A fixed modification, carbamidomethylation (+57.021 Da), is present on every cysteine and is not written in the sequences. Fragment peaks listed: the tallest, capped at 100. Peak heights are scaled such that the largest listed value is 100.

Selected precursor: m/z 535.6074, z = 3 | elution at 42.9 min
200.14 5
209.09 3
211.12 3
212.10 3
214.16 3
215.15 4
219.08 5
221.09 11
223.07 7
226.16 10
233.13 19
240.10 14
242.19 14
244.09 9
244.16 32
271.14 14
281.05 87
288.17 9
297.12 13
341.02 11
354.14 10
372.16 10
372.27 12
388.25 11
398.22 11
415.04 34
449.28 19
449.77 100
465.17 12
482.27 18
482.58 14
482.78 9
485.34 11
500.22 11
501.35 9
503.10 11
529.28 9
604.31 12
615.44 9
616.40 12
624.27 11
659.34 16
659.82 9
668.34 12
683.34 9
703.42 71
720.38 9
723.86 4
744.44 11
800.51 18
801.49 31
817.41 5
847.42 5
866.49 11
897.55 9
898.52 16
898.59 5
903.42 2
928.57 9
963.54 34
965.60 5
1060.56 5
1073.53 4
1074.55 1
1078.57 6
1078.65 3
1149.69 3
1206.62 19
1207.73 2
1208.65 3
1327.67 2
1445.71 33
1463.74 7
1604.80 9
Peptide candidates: {"AAQQGADPYSMLKPK": "secure"}
Mods: none; Chemical formula: C70H113N19O22S; Calculated mass: 1603.8028 Da; Precursor error: -1.5 ppm; Intensity explained: 30%; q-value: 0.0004; Observed mass: 1603.800 Da
Peak assignments:
244.16 → y2 +PK
485.34 → y4 +LK
616.40 → y5 +M
703.42 → y6 +S
866.49 → y7 +Y
963.54 → y8 +P
482.27 → y8++
1078.57 → y9 +D
1206.62 → y11 +GA
271.14 → b3 +AAQ
1060.56 → y9-H2O
659.34 → y12-NH3++
1445.71 → y13-NH3
624.27 → b7-H2O
1604.80 → p

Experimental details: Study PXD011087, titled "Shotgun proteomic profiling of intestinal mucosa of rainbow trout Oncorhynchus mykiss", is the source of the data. The sample material stems from Oncorhynchus mykiss. Posterior intestinal mucosa scraped, pooled from 3 fish, lysed in urea/thiourea/CHAPS buffer, FASP digestion with trypsin/Lys-C, iRT peptides spiked; microflow C18 LC on TripleTOF 5600+, information-dependent acquisition (Top-40) for library, SWATH for quantification. Recorded for this sample: material: posterior intestinal mucosa; treatment: Yersinia ruckeri biotype 2 (A7959-11) bath exposure; time: 3 days post exposure; extract: FASP tryptic digest. The proteins were cleaved with trypsin. Acquired on TripleTOF 5600.